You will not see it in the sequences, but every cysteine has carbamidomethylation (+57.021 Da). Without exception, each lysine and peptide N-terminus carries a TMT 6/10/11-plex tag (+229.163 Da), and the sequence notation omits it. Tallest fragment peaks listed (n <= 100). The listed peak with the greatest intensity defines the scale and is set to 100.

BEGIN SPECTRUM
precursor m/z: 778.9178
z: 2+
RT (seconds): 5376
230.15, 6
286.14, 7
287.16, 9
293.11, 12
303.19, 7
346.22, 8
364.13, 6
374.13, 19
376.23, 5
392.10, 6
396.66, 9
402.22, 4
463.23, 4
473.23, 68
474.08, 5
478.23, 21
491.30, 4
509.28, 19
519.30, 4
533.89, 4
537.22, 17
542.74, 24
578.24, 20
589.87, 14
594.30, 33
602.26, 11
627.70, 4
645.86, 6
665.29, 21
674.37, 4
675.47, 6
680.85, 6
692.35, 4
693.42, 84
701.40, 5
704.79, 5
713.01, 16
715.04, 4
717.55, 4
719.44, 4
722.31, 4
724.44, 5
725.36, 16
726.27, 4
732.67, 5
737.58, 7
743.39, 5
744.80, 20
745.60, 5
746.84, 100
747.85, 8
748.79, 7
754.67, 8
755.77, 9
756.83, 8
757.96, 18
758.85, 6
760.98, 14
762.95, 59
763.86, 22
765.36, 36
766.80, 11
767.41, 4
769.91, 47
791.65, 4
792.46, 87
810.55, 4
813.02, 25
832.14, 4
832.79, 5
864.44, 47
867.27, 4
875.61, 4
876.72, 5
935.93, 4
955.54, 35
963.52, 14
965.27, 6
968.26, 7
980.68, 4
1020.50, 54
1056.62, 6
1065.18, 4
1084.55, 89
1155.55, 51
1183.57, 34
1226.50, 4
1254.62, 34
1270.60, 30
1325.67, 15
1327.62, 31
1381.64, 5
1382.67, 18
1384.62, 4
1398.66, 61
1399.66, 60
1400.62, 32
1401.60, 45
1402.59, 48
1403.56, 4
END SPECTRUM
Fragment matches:
286.14,y3-NH3+
287.16,b1+
303.19,y3+
346.22,a2+
374.13,b2+
402.22,y4+
473.23,y5+
474.08,y5+ iso1
509.28,a3+
519.30,b3-H2O+
537.22,b3+
594.30,b4+
602.26,y6+
665.29,a5+
675.47,b5-H2O+
693.42,b5+
765.36,y7+
769.91,parent-H2O++
792.46,b6+
864.44,y8+
955.54,b7+
963.52,y9+
1020.50,y10+
1084.55,b8+
1155.55,b9+
1183.57,y11+
1254.62,b10+
1270.60,y12+
1325.67,b11+
1382.67,b12+
Likeliest peptide: GSYGVVYEAVAGR
Confidence: firm, 99%
Lower-ranked matches: none in contention
Modified residues: only the fixed ones
Formula: C67[13C]4H110N17[15N]O21
Intensity explained: 50%
Measured neutral mass: 1555.821 Da
Order taken from the database: none

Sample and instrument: The sample analysed here came from Homo sapiens. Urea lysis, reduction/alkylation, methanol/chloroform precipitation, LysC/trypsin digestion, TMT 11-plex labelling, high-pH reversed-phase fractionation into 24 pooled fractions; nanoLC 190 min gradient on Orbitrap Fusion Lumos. The proteins underwent trypsin digestion. The instrument in this experiment was Orbitrap Fusion Lumos; ions were fragmented by CID. Fragments were measured at unit resolution, so match them within 0.5 m/z.